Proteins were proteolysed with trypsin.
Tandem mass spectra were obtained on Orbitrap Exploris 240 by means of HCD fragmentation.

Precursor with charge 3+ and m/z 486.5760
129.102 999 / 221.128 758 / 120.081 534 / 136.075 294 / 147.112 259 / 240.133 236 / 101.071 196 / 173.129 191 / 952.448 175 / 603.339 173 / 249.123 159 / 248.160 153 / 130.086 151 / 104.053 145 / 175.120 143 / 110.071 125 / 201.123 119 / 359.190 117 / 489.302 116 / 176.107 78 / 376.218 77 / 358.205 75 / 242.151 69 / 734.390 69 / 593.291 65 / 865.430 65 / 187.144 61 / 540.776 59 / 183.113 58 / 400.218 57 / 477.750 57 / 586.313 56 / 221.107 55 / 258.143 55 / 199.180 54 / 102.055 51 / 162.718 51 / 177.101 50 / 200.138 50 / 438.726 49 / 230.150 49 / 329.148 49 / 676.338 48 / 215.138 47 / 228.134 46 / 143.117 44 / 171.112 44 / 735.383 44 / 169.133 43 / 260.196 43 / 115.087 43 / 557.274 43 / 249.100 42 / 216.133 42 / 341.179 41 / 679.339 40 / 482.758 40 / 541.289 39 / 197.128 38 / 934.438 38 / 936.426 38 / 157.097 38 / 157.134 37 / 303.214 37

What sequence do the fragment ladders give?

Precursor: m/z 486.5760; charge: 3+; neutral mass: 1456.706 Da.

Start at 19.018 (water plus a proton) and follow the y series from the C-terminus:
y1 147.112: +128.094 = K
y2 248.160: +101.048 = T
y3 376.218: +128.058 = Q
y4 489.302: +113.084 = L/I
y5 603.339: +114.037 = N
y6 734.390: +131.051 = M
y7 865.430: +131.040 = M
y8 952.448: +87.018 = S
Difference between MH+ and the last y ion: 505.27 = residues not identified by this step

Stepping through the b ions from the N-terminus, beginning from a proton (1.007):
b2 249.123: +248.116 = a gap consistent with F + T
b(n) 593.291: +344.168 = residues not identified by this step

Across the two ladders, b 249.123 to the complement of y 952.448: 257.15 = a gap consistent with E + K, or R + T

Together the steps give [248.116][257.15]SMMNLQTK, with each open stretch written as its mass. L stands for leucine or isoleucine, which have the same mass.

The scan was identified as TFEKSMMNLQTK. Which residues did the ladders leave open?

248.116 = TF (calculated 248.116)
257.15 = EK (calculated 257.138)
Whole peptide: calculated 1456.705 Da, measured 1456.706.

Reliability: confident
Peak labels: 147.112: y1, 248.160: y2, 376.218: y3, 489.302: y4, 603.339: y5, 734.390: y6, 865.430: y7, 952.448: y8, 540.776: y9 2+, 249.123: b2, 593.291: b5, 129.102: y1-H2O, 130.086: y1-NH3, 230.150: y2-H2O, 358.205: y3-H2O, 359.190: y3-NH3, 586.313: y5-NH3, 934.438: y8-H2O, 221.128: a2, 200.138: int NL-CO, 216.133: int KS, 228.134: int NL, 240.133: int EK-H2O, 242.151: int LQ, 258.143: int EK, 101.071: imm(Q), 102.055: imm(E), 104.053: imm(M), 120.081: imm(F)